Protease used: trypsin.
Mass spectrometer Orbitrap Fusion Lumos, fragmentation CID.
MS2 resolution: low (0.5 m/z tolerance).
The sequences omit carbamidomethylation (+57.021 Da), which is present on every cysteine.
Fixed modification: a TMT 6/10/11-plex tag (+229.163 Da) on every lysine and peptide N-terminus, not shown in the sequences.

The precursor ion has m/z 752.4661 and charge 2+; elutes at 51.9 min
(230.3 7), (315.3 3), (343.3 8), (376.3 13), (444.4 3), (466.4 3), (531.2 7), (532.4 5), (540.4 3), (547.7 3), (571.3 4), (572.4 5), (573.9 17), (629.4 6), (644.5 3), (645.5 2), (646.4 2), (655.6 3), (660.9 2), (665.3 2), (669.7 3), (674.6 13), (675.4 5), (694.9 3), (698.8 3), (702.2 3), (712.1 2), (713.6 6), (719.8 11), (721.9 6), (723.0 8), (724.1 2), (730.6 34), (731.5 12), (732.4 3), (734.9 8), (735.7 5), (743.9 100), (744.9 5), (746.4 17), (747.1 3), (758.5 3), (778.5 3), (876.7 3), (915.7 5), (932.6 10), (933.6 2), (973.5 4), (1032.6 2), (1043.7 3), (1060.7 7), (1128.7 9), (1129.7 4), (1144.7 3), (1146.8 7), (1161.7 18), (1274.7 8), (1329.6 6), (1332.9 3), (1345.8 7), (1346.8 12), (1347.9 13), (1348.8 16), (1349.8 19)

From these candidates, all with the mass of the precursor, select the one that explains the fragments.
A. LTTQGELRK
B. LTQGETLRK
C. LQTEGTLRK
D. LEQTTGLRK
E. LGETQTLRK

B
Matches among the b and y ions: 10 for A, 15 for B, 11 for C, 8 for D and 8 for E.

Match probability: 0.99
Annotation:
315.3 → a1
343.3 → b1
376.3 → y1
444.4 → b2
532.4 → y2
572.4 → b3
629.4 → b4
645.5 → y3
743.9 → precursor-H2O^2
746.4 → y4
758.5 → b5
915.7 → y6-NH3
932.6 → y6
933.6 → y6 M+1
1043.7 → y7-NH3
1060.7 → y7
1128.7 → b8
1129.7 → b8 M+1
1144.7 → y8-NH3
1161.7 → y8